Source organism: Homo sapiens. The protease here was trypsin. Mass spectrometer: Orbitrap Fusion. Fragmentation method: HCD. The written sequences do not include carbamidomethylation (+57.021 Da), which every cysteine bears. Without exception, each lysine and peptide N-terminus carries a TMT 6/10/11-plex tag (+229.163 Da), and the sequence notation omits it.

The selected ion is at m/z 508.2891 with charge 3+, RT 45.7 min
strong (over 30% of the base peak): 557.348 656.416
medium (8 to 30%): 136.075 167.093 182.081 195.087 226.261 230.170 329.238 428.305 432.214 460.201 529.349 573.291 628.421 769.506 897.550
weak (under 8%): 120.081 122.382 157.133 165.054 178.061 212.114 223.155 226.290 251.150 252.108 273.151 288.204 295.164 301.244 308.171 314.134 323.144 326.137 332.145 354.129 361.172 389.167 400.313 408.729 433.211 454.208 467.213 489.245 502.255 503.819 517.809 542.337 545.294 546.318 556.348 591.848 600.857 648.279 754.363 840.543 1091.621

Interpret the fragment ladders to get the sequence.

The precursor m/z of 508.2891 at charge 3+ translates to a neutral mass of 1521.845 Da.

y series, C-terminal end first, starting from the mass of water plus a proton (19.018):
y1 182.081: +163.063 = Y
y2 295.164: +113.083 = L/I
y4 489.245: +194.081 = a gap that fits G + H (order open)
y 754.363: +265.118 = a gap that fits H + Q (order open)
Last y ion to whole peptide (MH+): 768.49 = an unread stretch

The b series is read from the N-terminus and starts from a proton (1.007):
b1 329.238: +328.231 = V with the terminal +229.16
b2 428.305: +99.067 = V
b3 557.348: +129.043 = E
b4 656.416: +99.068 = V
b5 769.506: +113.090 = L/I
b6 840.543: +71.037 = A
b7 897.550: +57.007 = G
b9 1091.621: +194.071 = a gap that fits G + H (order open)
How far from the last b ion to MH+ minus water? 413.22 = an unread stretch

The complement of y 489.245 lies 137.07 from b 897.550: H
The complement of y 489.245 lies 57.01 from b 1091.621: G
The complement of y 295.164 lies 137.08 from b 1091.621: H

Peptide match VVEVLAGHGHLY; calc. mass 1521.851 Da. These steps cannot tell L from I.

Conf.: 99%
Annotated peaks:
136.075: Imm-Y
167.093: GH-CO internal
182.081: y1
195.087: GH internal
223.155: HL-CO internal
230.170: cleaved tag
251.150: HL internal
252.108: GHG internal
295.164: y2
301.244: a1
308.171: GHL internal
323.144: AGHG internal
329.238: b1
332.145: HGH internal
389.167: GHGH internal
400.313: a2
428.305: b2
489.245: y4
517.809: b8++
529.349: a3
546.318: b9++
557.348: b3
628.421: a4
656.416: b4
754.363: y7
769.506: b5
840.543: b6
897.550: b7
1091.621: b9